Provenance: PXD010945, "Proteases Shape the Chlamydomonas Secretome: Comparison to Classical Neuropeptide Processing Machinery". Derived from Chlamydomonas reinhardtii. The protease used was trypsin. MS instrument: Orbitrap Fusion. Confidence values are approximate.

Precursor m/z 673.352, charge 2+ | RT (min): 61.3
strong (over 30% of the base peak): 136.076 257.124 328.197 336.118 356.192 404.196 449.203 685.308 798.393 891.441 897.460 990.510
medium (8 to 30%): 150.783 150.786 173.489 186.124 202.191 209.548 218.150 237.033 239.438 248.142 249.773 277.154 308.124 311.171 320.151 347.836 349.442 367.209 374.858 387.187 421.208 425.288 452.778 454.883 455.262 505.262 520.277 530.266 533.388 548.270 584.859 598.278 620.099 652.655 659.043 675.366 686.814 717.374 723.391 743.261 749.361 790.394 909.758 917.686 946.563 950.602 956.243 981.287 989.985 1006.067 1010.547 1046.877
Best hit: AANVVTDAVADTAK, confident
From protein: Uncharacterized protein (CHLRE_14g632350v5, A0A2K3CYS9)
Matched peaks: y2 = 218.150 | b3 = 257.124 | a4 = 328.197 | b4 = 356.192 | y8-NH3^2+ = 387.187 | b5 = 455.262 | y5 = 505.262 | y7 = 675.366 | y8 = 790.394 | y9 = 891.441 | y10 = 990.510